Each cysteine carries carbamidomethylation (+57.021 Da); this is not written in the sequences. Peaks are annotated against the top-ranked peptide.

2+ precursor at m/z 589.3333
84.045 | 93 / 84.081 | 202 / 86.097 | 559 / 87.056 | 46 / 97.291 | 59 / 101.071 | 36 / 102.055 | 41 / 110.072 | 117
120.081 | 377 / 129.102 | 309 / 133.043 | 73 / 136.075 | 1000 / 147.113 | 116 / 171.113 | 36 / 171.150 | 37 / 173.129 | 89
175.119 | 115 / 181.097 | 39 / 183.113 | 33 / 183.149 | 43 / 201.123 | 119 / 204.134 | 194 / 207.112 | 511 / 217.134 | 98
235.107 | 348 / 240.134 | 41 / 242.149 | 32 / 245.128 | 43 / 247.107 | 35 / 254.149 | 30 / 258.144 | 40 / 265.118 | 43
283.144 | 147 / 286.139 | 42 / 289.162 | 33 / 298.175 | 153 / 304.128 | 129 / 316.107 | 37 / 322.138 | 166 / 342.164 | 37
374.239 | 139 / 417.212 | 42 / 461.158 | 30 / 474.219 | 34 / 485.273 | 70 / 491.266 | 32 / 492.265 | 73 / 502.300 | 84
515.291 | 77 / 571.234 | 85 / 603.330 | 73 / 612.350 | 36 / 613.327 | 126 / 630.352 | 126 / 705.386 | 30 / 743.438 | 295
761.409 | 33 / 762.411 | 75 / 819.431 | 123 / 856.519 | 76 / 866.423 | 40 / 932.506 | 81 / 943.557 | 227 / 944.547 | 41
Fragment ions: 84.05 [imm Q-NH3], 84.08 [imm K-NH3], 86.10 [imm L/I], 101.07 [imm Q], 129.10 [y1-H2O], 136.08 [imm Y], 147.11 [y1], 171.11 [int GI], 173.13 [int SL-CO], 183.11 [int SL-H2O], 201.12 [int SL], 204.13 [y2], 207.11 [a2], 235.11 [b2], 242.15 [int LQ], 304.13 [b3-H2O], 322.14 [b3], 374.24 [y4], 417.21 [b4-H2O], 485.27 [y5-NH3], 502.30 [y5], 613.33 [y6-NH3], 630.35 [y6], 743.44 [y7], 856.52 [y8], 943.56 [y9]
Best candidate: YASLLQQGIGK
How sure: high
Other possibilities: none in contention
Modified residues: none | Molecular formula: C53H88N14O16 | Monoisotopic mass: 1176.6503 Da | Mass error: +1.5 ppm | From protein: Signal recognition particle subunit SRP68 (TGGT1_258070, S7UYW4) | Residues: 468-478 | Stretches of unproven order: Y1-A2, G8-I9

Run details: This sample is of Toxoplasma gondii GT1 origin. Proteins were digested with trypsin. Instrument = Q Exactive Plus.